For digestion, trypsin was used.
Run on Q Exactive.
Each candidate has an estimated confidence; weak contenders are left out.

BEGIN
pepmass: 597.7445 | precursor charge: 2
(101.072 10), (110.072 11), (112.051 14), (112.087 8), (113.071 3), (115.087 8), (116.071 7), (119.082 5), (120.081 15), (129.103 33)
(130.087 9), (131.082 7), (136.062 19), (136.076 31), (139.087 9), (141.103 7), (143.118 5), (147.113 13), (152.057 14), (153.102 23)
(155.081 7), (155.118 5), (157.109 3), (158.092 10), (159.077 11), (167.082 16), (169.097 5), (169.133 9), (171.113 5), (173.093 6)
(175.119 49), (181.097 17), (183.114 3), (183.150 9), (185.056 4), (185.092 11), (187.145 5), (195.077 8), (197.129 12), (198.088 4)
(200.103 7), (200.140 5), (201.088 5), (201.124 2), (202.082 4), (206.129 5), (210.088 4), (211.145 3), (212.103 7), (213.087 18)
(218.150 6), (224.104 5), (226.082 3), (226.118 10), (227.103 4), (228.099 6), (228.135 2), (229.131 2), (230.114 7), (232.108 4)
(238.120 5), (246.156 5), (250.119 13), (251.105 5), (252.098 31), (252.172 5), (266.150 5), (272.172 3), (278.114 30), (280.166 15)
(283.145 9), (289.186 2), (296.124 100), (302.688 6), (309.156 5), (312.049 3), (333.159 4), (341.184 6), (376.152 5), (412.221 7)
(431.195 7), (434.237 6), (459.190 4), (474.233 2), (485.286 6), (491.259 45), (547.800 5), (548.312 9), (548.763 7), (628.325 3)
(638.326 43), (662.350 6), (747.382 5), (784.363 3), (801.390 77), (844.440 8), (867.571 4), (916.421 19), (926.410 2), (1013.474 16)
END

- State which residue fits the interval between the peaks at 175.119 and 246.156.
  gap=71.037; residue=alanine (A); residue mass=71.037

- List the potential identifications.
  T(ph)PDYFGSTAR [99%]

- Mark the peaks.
  296.124 b3-H3PO4, 801.390 y7, 175.119 y1, 491.259 y5, 638.326 y6, 136.076 imm. Y, 916.421 y8, 213.087 internal PD, 181.097 b2-H3PO4, 1013.474 y9, 120.081 imm. F, 185.092 internal PD-CO, 158.092 y1-NH3, 112.087 imm. R-NH3, 155.081 internal TA-H2O, 548.763 precursor-H3PO4++, 434.237 y4, 173.093 internal TA, 376.152 internal PDY, 246.156 y2, 459.190 b4-H3PO4, 784.363 y7-NH3, 157.109 y1-H2O, 474.233 y5-NH3, 229.131 y2-NH3